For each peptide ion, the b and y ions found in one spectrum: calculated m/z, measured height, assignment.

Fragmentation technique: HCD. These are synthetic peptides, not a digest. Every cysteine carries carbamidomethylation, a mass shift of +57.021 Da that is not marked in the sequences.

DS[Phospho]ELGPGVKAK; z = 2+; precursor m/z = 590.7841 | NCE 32
• 147.113|12.0 [y1]
• 218.150|13.0 [y2]
• 283.033|2.0 [b2]
• 300.197|3.0 [y6^2]
• 328.708|2.0 [y7^2]
• 346.245|17.0 [y3]
• 385.250|5.0 [y8^2]
• 412.075|4.0 [b3]
• 445.313|3.0 [y4]
• 449.771|1.0 [y9^2]
• 502.335|4.0 [y5]
• 599.388|42.0 [y6]
• 656.409|100.0 [y7]
• 769.493|41.0 [y8]
• 898.536|2.0 [y9]

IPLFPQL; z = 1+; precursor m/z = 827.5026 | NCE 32
• 211.144|33.0 [b2]
• 260.160|8.0 [y2]
• 324.228|24.0 [b3]
• 357.213|100.0 [y3]
• 471.297|25.0 [b4]
• 504.282|21.0 [y4]
• 568.349|2.0 [b5]
• 696.408|4.0 [b6]
• 714.419|11.0 [y6]

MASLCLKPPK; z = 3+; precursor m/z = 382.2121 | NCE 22
• 147.113|3.0 [y1]
• 203.085|11.0 [b2]
• 244.166|3.0 [y2]
• 341.218|22.0 [y3]
• 371.718|12.0 [y6^2]
• 428.260|13.0 [y7^2]
• 469.313|5.0 [y4]
• 471.776|60.0 [y8^2]
• 507.294|100.0 [y9^2]
• 582.397|7.0 [y5]
• 742.428|16.0 [y6]
• 855.512|2.0 [y7]

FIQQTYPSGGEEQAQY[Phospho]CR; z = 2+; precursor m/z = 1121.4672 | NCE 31
• 175.119|4.0 [y1]
• 261.160|12.0 [b2]
• 335.150|7.0 [y2]
• 389.218|22.0 [b3]
• 517.277|8.0 [b4]
• 578.179|11.0 [y3]
• 618.325|13.0 [b5]
• 706.238|9.0 [y4]
• 731.277|17.0 [y12^2]
• 777.275|14.0 [y5]
• 812.809|4.0 [y13^2]
• 905.334|3.0 [y6]
• 1034.376|4.0 [y7]
• 1220.440|8.0 [y9]
• 1277.462|12.0 [y10]
• 1461.546|100.0 [y12]
• 1624.610|7.0 [y13]

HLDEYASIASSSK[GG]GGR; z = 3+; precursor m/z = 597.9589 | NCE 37
• 175.119|15.0 [y1]
• 232.140|3.0 [y2]
• 251.150|24.0 [b2]
• 289.162|25.0 [y3]
• 353.186|4.0 [y6^2]
• 366.177|10.0 [b3]
• 396.702|3.0 [y7^2]
• 408.680|10.0 [b7^2]
• 495.220|35.0 [b4]
• 531.300|17.0 [y4]
• 618.332|32.0 [y5]
• 658.283|43.0 [b5]
• 705.364|49.0 [y6]
• 729.320|39.0 [b6]
• 792.396|100.0 [y7]
• 816.352|59.0 [b7]
• 863.433|99.0 [y8]
• 929.436|8.0 [b8]
• 976.517|8.0 [y9]
• 1063.549|7.0 [y10]

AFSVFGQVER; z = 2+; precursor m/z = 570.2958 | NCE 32
• 175.119|17.0 [y1]
• 219.113|26.0 [b2]
• 304.162|5.0 [y2]
• 306.145|17.0 [b3]
• 368.193|3.0 [y6^2]
• 403.230|6.0 [y3]
• 531.289|7.0 [y4]
• 588.310|50.0 [y5]
• 735.378|100.0 [y6]
• 834.447|23.0 [y7]
• 921.479|68.0 [y8]

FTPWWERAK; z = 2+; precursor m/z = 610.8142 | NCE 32
• 147.113|2.0 [y1]
• 249.123|9.0 [b2]
• 374.251|4.0 [y3]
• 438.230|6.0 [y6^2]
• 486.756|100.0 [y7^2]
• 503.294|6.0 [y4]
• 537.280|7.0 [y8^2]
• 689.373|35.0 [y5]
• 875.452|16.0 [y6]
• 972.505|37.0 [y7]

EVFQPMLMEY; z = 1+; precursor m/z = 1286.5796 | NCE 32
• 229.118|54.0 [b2]
• 311.124|20.0 [y2]
• 376.187|41.0 [b3]
• 442.164|21.0 [y3]
• 504.245|45.0 [b4]
• 555.248|17.0 [y4]
• 601.298|32.0 [b5]
• 686.289|5.0 [y5]
• 732.339|19.0 [b6]
• 783.342|100.0 [y6]
• 845.423|15.0 [b7]
• 911.400|4.0 [y7]
• 976.463|7.0 [b8]

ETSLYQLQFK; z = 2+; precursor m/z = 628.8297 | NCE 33
• 147.113|13.0 [y1]
• 231.098|12.0 [b2]
• 294.181|33.0 [y2]
• 318.130|8.0 [b3]
• 413.727|5.0 [y6^2]
• 422.240|24.0 [y3]
• 431.214|2.0 [b4]
• 470.269|1.0 [y7^2]
• 535.324|43.0 [y4]
• 663.382|43.0 [y5]
• 826.446|100.0 [y6]
• 939.530|17.0 [y7]
• 1026.562|37.0 [y8]
• 1127.609|2.0 [y9]

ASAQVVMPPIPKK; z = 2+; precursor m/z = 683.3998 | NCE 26
• 147.113|8.0 [y1]
• 159.076|8.0 [b2]
• 358.172|25.0 [b4]
• 372.261|60.0 [y3]
• 457.241|37.0 [b5]
• 556.309|21.0 [b6]
• 568.847|11.0 [y10^2]
• 604.365|10.0 [y11^2]
• 679.450|100.0 [y6]
• 687.349|28.0 [b7]
• 810.491|47.0 [y7]
• 909.559|93.0 [y8]
• 994.539|26.0 [b10]
• 1008.627|38.0 [y9]

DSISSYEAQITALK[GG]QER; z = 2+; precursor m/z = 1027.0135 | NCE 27
• 175.119|7.0 [y1]
• 304.162|5.0 [y2]
• 316.150|8.0 [b3]
• 403.182|8.0 [b4]
• 432.220|20.0 [y3]
• 490.214|2.0 [b5]
• 653.278|5.0 [b6]
• 674.358|28.0 [y4]
• 700.878|5.0 [y11^2]
• 782.320|8.0 [b7]
• 787.442|25.0 [y5]
• 825.926|6.0 [y13^2]
• 853.357|10.0 [b8]
• 858.479|31.0 [y6]
• 869.442|13.0 [y14^2]
• 959.527|100.0 [y7]
• 969.500|4.0 [y16^2]
• 981.416|13.0 [b9]
• 1072.611|53.0 [y8]
• 1094.500|14.0 [b10]
• 1195.548|4.0 [b11]
• 1200.670|54.0 [y9]
• 1271.707|59.0 [y10]
• 1400.749|42.0 [y11]
• 1563.812|14.0 [y12]
• 1650.845|11.0 [y13]
• 1737.877|11.0 [y14]

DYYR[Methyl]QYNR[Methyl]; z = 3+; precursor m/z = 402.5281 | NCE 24
• 189.135|2.0 [y1]
• 279.098|3.0 [b2]
• 303.178|4.0 [y2]
• 382.712|11.0 [y5^2]
• 464.243|100.0 [y6^2]
• 466.241|4.0 [y3]
• 545.775|8.0 [y7^2]
• 594.299|2.0 [y4]